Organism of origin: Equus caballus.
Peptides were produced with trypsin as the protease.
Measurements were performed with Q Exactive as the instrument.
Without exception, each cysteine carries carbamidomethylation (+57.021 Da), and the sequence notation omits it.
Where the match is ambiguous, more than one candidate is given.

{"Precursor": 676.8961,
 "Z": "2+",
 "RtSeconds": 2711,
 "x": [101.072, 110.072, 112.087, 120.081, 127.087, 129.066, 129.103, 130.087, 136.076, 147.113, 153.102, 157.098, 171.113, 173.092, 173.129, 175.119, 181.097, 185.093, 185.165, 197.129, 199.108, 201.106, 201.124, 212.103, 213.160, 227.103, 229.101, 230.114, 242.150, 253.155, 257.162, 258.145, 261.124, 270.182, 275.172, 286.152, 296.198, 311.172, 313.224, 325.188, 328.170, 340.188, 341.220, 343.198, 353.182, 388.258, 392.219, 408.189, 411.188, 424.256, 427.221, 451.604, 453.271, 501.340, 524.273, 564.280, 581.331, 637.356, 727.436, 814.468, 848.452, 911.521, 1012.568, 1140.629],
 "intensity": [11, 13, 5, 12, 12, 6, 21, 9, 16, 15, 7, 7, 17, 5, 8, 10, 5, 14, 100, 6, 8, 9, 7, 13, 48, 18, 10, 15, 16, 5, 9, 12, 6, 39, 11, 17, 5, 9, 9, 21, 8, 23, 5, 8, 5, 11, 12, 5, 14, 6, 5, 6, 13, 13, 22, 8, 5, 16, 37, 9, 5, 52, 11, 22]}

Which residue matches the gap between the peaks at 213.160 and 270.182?
Measured gap 57.022 versus residue mass 57.021: a match to glycine (G).

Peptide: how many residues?
13 residues.

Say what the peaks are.
y1 +K 147.113, y2 +Q 275.172, y3 +I 388.258, y4 +L 501.340, y6 +PE 727.436, y7 +S 814.468, y8 +P 911.521, y9 +T 1012.568, y11 +GA 1140.629, b2 +VL 213.160, b3 +G 270.182, b4 +A 341.220, y1-H2O 129.103, y1-NH3 130.087, y2-H2O 257.162, y2-NH3 258.145, b5-H2O 424.256, a2 185.165, a4 313.224, int(GA) 129.066, int(PS-CO) 157.098, int(LG) 171.113, int(AT) 173.092, int(TP-H2O) 181.097, int(PS) 185.093, int(TP) 199.108, int(GAT-H2O) 212.103, int(PE) 227.103, int(GAT) 230.114, int(IQ) 242.150, int(PEL) 340.188, int(LGAT) 343.198, int(PSPE) 411.188, int(SPEL) 427.221, int(PELI) 453.271, int(PSPEL) 524.273, int(PELIQ) 581.331, int(PSPELI) 637.356, Q immonium 101.072

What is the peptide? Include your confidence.
VLGATPSPELIQK
How sure: firm
Not ruled out: none close

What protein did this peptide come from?
Aminopeptidase (NPEPPS, A0A5F5PJE0), residues 824 to 836.